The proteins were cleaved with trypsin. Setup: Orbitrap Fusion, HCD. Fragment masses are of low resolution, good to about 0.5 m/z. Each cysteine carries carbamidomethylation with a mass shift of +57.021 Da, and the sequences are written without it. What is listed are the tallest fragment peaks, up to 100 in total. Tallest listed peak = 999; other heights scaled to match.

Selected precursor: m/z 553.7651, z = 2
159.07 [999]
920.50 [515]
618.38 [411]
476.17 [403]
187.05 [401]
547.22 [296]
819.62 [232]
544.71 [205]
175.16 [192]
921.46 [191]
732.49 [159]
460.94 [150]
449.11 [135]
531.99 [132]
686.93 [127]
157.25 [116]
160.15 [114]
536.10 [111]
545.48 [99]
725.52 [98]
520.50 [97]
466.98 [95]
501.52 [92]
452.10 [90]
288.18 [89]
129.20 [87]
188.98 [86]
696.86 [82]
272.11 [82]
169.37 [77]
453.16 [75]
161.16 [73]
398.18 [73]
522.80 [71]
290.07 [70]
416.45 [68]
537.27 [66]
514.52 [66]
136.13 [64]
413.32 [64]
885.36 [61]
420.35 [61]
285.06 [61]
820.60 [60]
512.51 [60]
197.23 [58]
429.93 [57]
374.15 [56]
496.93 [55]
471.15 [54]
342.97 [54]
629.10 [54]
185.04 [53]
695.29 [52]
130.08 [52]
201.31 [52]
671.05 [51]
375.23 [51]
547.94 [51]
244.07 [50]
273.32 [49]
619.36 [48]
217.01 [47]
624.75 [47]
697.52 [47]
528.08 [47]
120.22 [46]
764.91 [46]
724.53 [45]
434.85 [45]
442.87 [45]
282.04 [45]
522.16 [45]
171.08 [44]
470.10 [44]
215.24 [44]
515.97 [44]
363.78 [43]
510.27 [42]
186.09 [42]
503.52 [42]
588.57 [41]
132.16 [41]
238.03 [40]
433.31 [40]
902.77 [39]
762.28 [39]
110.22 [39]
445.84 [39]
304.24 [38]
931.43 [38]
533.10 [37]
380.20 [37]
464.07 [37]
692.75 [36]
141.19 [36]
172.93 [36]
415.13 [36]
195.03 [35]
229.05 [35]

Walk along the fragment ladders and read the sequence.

Precursor at m/z 553.7651 and 2+, hence neutral mass 1105.516 Da.

y series, reading in from the C-terminus, initial value water plus a proton (19.018):
y1 175.16: +156.14 = R
y2 290.07: +114.91 = D
y3 476.17: +186.10 = W
y4 547.22: +71.05 = A
y5 618.38: +71.16 = A
y6 732.49: +114.11 = N
y7 819.62: +87.13 = S
y8 920.50: +100.88 = T
End of the y ladder to MH+: 186.02 = a gap that may be W, or A + D, or E + G, or S + V (this step gives no order)

b ions read from the N-terminal end; the starting point is a proton (1.007):
b? 187.05: +186.04 = a gap that may be W, or A + D, or E + G, or S + V (this step gives no order)
b? 288.18: +101.13 = T

What the steps support is <186.04>TSNAAWDR; they leave the rest open.

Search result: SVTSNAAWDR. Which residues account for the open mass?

186.04 = SV (calculated 186.100)
Whole peptide: calculated 1105.515 Da, measured 1105.516.

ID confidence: confident, 99%
Fragment ions: 175.16 (y1); 290.07 (y2); 476.17 (y3); 547.22 (y4); 618.38 (y5); 732.49 (y6); 819.62 (y7); 920.50 (y8); 460.94 (y8++); 187.05 (b2); 288.18 (b3); 157.25 (y1-H2O); 272.11 (y2-H2O); 501.52 (y9-H2O++); 544.71 (parent-H2O++); 619.36 (y5 13C); 820.60 (y7 13C); 921.46 (y8 13C)